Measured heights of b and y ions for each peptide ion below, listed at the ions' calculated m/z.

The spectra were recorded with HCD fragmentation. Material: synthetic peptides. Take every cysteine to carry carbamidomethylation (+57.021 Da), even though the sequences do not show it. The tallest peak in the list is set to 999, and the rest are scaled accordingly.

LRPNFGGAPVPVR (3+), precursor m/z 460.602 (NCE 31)
[175.119, 126] [y1];[186.124, 40] [y3²⁺];[270.192, 37] [b2];[274.187, 11] [y2];[284.184, 225] [y5²⁺];[314.682, 40] [b5²⁺]
[319.703, 8] [y6²⁺];[343.193, 117] [b6²⁺];[371.240, 644] [y3];[371.703, 118] [b7²⁺];[407.222, 57] [b8²⁺];[455.748, 10] [b9²⁺]
[470.309, 83] [y4];[481.288, 102] [b4];[567.361, 999] [y5];[603.343, 9] [b12²⁺];[628.357, 25] [b5];[633.857, 14] [y12²⁺]
[638.398, 21] [y6];[685.378, 37] [b6];[695.420, 82] [y7];[742.399, 502] [b7];[752.441, 38] [y8];[813.437, 221] [b8]

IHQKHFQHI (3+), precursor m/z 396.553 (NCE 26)
[132.102, 108] [y1];[251.150, 245] [b2];[269.161, 239] [y2];[341.177, 191] [y5²⁺];[397.219, 267] [y3];[460.248, 187] [b7²⁺]
[469.254, 132] [y7²⁺];[528.778, 245] [b8²⁺];[537.783, 999] [y8²⁺];[544.288, 147] [y4];[681.347, 133] [y5]

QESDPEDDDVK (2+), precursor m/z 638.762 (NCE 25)
[147.113, 103] [y1];[246.181, 232] [y2];[258.108, 210] [b2];[345.140, 33] [b3];[361.208, 48] [y3];[409.182, 673] [y7²⁺]
[460.167, 70] [b4];[466.696, 81] [y8²⁺];[476.235, 82] [y4];[510.212, 39] [y9²⁺];[557.220, 2] [b5];[574.733, 5] [y10²⁺]
[591.262, 129] [y5];[686.263, 6] [b6];[720.305, 66] [y6];[801.290, 7] [b7];[817.357, 999] [y7];[916.317, 5] [b8]
[932.384, 91] [y8];[1019.416, 300] [y9];[1031.344, 26] [b9];[1130.412, 12] [b10];[1148.459, 27] [y10]

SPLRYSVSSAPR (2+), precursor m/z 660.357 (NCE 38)
[175.119, 527] [y1];[185.092, 362] [b2];[272.172, 313] [y2];[298.176, 109] [b3];[343.209, 108] [y3];[352.690, 21] [b6²⁺]
[402.224, 46] [b7²⁺];[430.241, 114] [y4];[445.740, 22] [b8²⁺];[454.277, 248] [b4];[489.256, 31] [b9²⁺];[511.773, 147] [y9²⁺]
[517.273, 295] [y5];[568.315, 70] [y10²⁺];[616.341, 215] [y6];[616.841, 130] [y11²⁺];[617.341, 164] [b5];[703.373, 617] [y7]
[704.373, 240] [b6];[803.441, 112] [b7];[866.437, 999] [y8];[890.473, 96] [b8];[977.505, 252] [b9];[1022.538, 14] [y9]
[1048.542, 459] [b10];[1145.595, 71] [b11]

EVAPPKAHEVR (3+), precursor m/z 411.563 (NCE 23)
[175.119, 7] [y1];[229.118, 86] [b2];[270.648, 18] [y4²⁺];[274.187, 42] [y2];[300.155, 13] [b3];[306.167, 11] [y5²⁺]
[370.214, 18] [y6²⁺];[403.230, 45] [y3];[418.741, 369] [y7²⁺];[467.267, 999] [y8²⁺];[502.785, 796] [y9²⁺];[540.289, 18] [y4]
[552.320, 17] [y10²⁺];[611.326, 28] [y5];[739.421, 14] [y6];[830.452, 3] [b8];[836.474, 79] [y7]

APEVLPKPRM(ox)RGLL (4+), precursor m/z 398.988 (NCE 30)
[132.102, 98] [y1];[169.097, 67] [b2];[298.140, 48] [b3];[361.887, 124] [y9³⁺];[381.226, 909] [y6²⁺];[397.208, 39] [b4]
[399.581, 48] [y10³⁺];[429.753, 394] [y7²⁺];[432.604, 29] [y11³⁺];[475.618, 44] [y12³⁺];[493.800, 92] [y8²⁺];[507.969, 682] [y13³⁺]
[542.326, 999] [y9²⁺];[598.868, 385] [y10²⁺];[648.403, 740] [y11²⁺];[712.924, 556] [y12²⁺]

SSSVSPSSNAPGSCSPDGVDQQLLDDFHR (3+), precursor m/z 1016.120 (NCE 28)
[175.071, 226] [b2];[175.119, 339] [y1];[262.103, 273] [b3];[312.178, 197] [y2];[361.172, 232] [b4];[448.204, 448] [b5]
[459.246, 371] [y3];[545.257, 110] [b6];[574.273, 386] [y4];[586.296, 76] [y9²⁺];[632.289, 28] [b7];[643.810, 116] [y10²⁺]
[689.300, 401] [y5];[721.855, 129] [y12²⁺];[802.384, 403] [y6];[827.895, 232] [y14²⁺];[833.364, 53] [b9];[871.411, 115] [y15²⁺]
[904.401, 244] [b10];[915.468, 298] [y7];[951.426, 42] [y16²⁺];[1023.453, 62] [y18²⁺];[1043.527, 112] [y8];[1071.979, 999] [y19²⁺]
[1164.519, 78] [y21²⁺];[1171.585, 239] [y9];[1208.035, 69] [y22²⁺];[1251.551, 87] [y23²⁺];[1286.612, 256] [y10];[1300.078, 879] [y24²⁺]
[1343.594, 210] [y25²⁺];[1385.681, 44] [y11];[1442.702, 232] [y12];[1654.782, 103] [y14]

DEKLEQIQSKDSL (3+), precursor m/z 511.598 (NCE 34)
[132.102, 443] [y1];[219.134, 87] [y2];[245.077, 289] [b2];[308.153, 107] [b5²⁺];[339.177, 49] [y6²⁺];[372.182, 140] [b6²⁺]
[373.172, 135] [b3];[395.719, 39] [y7²⁺];[462.256, 353] [y4];[486.256, 381] [b4];[549.288, 999] [y5];[600.317, 55] [b10²⁺]
[615.298, 469] [b5];[644.859, 106] [y11²⁺];[677.346, 523] [y6];[701.346, 63] [b12²⁺];[743.357, 711] [b6];[790.430, 145] [y7]
[856.441, 84] [b7]

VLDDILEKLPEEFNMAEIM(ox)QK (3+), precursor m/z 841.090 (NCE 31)
[147.113, 109] [y1];[213.160, 791] [b2];[275.171, 165] [y2];[328.187, 295] [b3];[422.207, 487] [y3];[443.214, 797] [b4]
[535.291, 401] [y4];[556.298, 351] [b5];[633.353, 39] [b11²⁺];[664.333, 412] [y5];[669.382, 140] [b6];[697.874, 61] [b12²⁺]
[735.371, 999] [y6];[741.834, 328] [y12²⁺];[771.409, 72] [b13²⁺];[798.424, 164] [b7];[862.423, 177] [y14²⁺];[866.411, 438] [y7]
[893.950, 99] [b15²⁺];[926.519, 125] [b8];[926.945, 146] [y15²⁺];[980.454, 429] [y8];[983.487, 266] [y16²⁺];[1039.603, 526] [b9]
[1040.029, 44] [y17²⁺];[1097.542, 78] [y18²⁺];[1124.050, 65] [b19²⁺];[1127.522, 222] [y9];[1155.056, 256] [y19²⁺];[1211.598, 54] [y20²⁺]
[1256.565, 104] [y10];[1265.699, 60] [b11];[1385.608, 56] [y11];[1394.741, 107] [b12];[1482.660, 582] [y12];[1595.744, 61] [y13]

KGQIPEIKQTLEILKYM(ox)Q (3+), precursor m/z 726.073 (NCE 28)
[147.076, 710] [y1];[186.124, 59] [b2];[294.112, 175] [y2];[314.182, 109] [b3];[427.266, 999] [b4];[457.175, 188] [y3]
[511.803, 206] [b9²⁺];[562.327, 266] [b10²⁺];[585.270, 362] [y4];[618.869, 202] [b11²⁺];[641.839, 64] [y10²⁺];[653.362, 256] [b6]
[683.390, 276] [b12²⁺];[698.354, 470] [y5];[705.887, 80] [y11²⁺];[739.932, 235] [b13²⁺];[762.429, 124] [y12²⁺];[766.446, 394] [b7]
[796.475, 177] [b14²⁺];[811.438, 389] [y6];[860.522, 89] [b15²⁺];[875.476, 532] [y14²⁺];[894.541, 302] [b8];[932.018, 86] [y15²⁺]
[940.481, 496] [y7];[942.054, 72] [b16²⁺];[1022.599, 60] [b9];[1024.558, 224] [y17²⁺];[1053.565, 219] [y8];[1154.613, 148] [y9]